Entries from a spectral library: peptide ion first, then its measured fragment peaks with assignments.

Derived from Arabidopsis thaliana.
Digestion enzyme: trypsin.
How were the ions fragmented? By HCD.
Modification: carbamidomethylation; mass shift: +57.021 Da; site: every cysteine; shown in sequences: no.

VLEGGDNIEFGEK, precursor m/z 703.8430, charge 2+
129.102 5 y1-H2O
130.086 4 y1-NH3
136.075 6
137.249 2
140.016 2
145.286 2
147.113 7 y1
173.128 9
178.214 53
178.234 100
185.164 31 a2
194.634 3
201.123 5
213.159 12 b2
215.138 6
223.107 33
237.128 3
240.137 3
243.134 5
247.108 3
251.103 13
258.146 4 y2-H2O
291.260 3
333.176 6 y3
334.139 18 int. EFG
341.106 3
346.173 3
352.150 7
405.214 4
422.242 4
455.663 3
480.245 17 y4
481.241 3
505.272 5
513.564 3
519.617 3
568.242 3
569.222 3
591.277 4 y5-H2O
609.288 12 y5
698.315 4
722.370 6 y6
745.353 3
790.404 12
827.391 3
836.419 5 y7
854.413 6
891.457 13
955.458 11
957.471 4
987.819 3
990.524 5
1008.463 5 y9
1054.530 3
1065.482 19 y10
1103.960 3
1155.574 3
1176.527 6
1194.525 17 y11
Match confidence: confident, 99%